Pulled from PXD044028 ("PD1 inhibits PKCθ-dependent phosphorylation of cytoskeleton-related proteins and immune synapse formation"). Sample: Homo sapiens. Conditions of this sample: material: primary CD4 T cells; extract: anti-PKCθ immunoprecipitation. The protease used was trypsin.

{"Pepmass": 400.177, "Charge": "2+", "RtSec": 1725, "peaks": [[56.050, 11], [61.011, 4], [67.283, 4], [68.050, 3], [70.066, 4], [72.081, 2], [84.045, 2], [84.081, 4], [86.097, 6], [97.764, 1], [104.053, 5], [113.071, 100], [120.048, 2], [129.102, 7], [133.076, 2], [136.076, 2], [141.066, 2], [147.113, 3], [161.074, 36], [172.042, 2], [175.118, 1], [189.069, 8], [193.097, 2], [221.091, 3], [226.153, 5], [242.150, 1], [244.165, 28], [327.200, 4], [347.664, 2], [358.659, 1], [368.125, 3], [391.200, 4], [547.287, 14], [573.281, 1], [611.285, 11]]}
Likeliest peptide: GMGYM[Oxidation]PK (prob. 99%)
Modifications: oxidation on M5
Monoisotopic mass: 798.3404 Da
Explained intensity: 48%
Bond coverage: 4 of 6
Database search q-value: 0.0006
Neutral mass: 798.339 Da
Fragment assignments:
- 70.07: imm. P
- 84.08: imm. K-17
- 104.05: imm. M
- 129.10: y1-18
- 136.08: imm. Y
- 147.11: y1
- 161.07: a2
- 189.07: b2
- 226.15: y2-18
- 244.17: y2
- 327.20: y3-64
- 368.13: int(GYM[Oxidation])
- 391.20: y3
- 547.29: y5-64
- 611.29: y5